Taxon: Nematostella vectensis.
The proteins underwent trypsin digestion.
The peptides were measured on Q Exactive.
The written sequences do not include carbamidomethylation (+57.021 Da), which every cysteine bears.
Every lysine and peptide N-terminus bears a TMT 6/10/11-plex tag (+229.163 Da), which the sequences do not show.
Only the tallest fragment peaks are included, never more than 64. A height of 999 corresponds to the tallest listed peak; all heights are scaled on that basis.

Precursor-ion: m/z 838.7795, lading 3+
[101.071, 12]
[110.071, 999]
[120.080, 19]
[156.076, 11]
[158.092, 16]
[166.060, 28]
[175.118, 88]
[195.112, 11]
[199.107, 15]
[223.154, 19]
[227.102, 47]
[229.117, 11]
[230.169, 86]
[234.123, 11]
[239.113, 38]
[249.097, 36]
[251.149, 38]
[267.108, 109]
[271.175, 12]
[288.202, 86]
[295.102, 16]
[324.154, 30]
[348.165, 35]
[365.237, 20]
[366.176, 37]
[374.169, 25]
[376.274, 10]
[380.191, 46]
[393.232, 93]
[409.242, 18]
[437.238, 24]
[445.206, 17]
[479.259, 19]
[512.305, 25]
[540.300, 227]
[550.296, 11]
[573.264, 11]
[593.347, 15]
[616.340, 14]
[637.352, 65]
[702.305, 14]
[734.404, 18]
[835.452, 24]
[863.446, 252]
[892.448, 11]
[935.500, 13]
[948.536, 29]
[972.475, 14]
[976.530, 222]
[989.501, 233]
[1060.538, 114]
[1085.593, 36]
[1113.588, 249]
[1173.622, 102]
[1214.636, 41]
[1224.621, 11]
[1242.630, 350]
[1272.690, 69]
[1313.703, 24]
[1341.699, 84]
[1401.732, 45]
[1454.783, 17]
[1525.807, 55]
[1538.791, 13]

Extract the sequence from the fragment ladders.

The precursor ion (m/z 838.7795, charge 3+) has a neutral mass of 2513.317 Da.

y series | from C-terminus | start H2O + H+ (19.018):
y1 175.118: +156.100 = R
y2 288.202: +113.084 = L/I
y? 616.340: +328.138 = a stretch that the mass alone does not identify
y? 892.448: +276.108 = tentatively E + F, order unknown
y? 989.501: +97.053 = P
y? 1060.538: +71.037 = A
y? 1173.622: +113.084 = L/I
y? 1272.690: +99.068 = V
y? 1401.732: +129.042 = E
y? 1538.791: +137.059 = H
How far from the last y ion to MH+? 975.53 = a stretch that the mass alone does not identify

Starting from a proton (1.007), the b series reads from the N-terminus:
b1 393.232: +392.225 = Y with the terminal +229.16
b2 540.300: +147.068 = F
b3 637.352: +97.052 = P
b4 734.404: +97.052 = P
b5 863.446: +129.042 = E
b6 976.530: +113.084 = L/I
b7 1113.588: +137.058 = H
b8 1242.630: +129.042 = E
b9 1341.699: +99.069 = V
b10 1454.783: +113.084 = L/I
b11 1525.807: +71.024 = A

Reading, N- to C-terminus: YFPPELHEVLAP[gap 276.108][gap 328.138]LR (unresolved stretches are given as masses). Leu and Ile weigh the same, so both are written L.

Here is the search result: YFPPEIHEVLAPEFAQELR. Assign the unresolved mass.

276.108: EF, 276.111 by calculation
328.138: AQE, 328.138 by calculation
Whole peptide: calculated 2513.316 Da, measured 2513.317.

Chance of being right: 0.99
Peak annotations:
m/z 101.07: imm Q
m/z 110.07: imm H
m/z 120.08: imm F
m/z 158.09: y1-17
m/z 175.12: y1
m/z 195.11: PP internal
m/z 199.11: PE-28 internal
m/z 223.15: IH-28 internal
m/z 227.10: PE internal
m/z 229.12: EV internal
m/z 230.17: tag ion
m/z 239.11: HE-28 internal
m/z 249.10: HE-18 internal
m/z 251.15: IH internal
m/z 267.11: HE internal
m/z 271.18: y2-17
m/z 288.20: y2
m/z 324.15: PPE internal
m/z 348.17: HEV-18 internal
m/z 365.24: a1
m/z 366.18: HEV internal
m/z 374.17: PEF internal
m/z 380.19: EIH internal
m/z 393.23: b1
m/z 437.24: PPEI internal
m/z 445.21: APEF internal
m/z 479.26: IHEV internal
m/z 512.31: a2
m/z 540.30: b2
m/z 573.26: PEFAQ internal
m/z 616.34: y5
m/z 637.35: b3
m/z 702.31: PEFAQE internal
m/z 734.40: b4
m/z 835.45: a5
m/z 863.45: b5
m/z 892.45: y7
m/z 948.54: a6
m/z 972.48: y8-17
m/z 976.53: b6
m/z 989.50: y8
m/z 1060.54: y9
m/z 1085.59: a7
m/z 1113.59: b7
m/z 1173.62: y10
m/z 1214.64: a8
m/z 1224.62: b8-18
m/z 1242.63: b8
m/z 1272.69: y11
m/z 1313.70: a9
m/z 1341.70: b9
m/z 1401.73: y12
m/z 1454.78: b10
m/z 1525.81: b11
m/z 1538.79: y13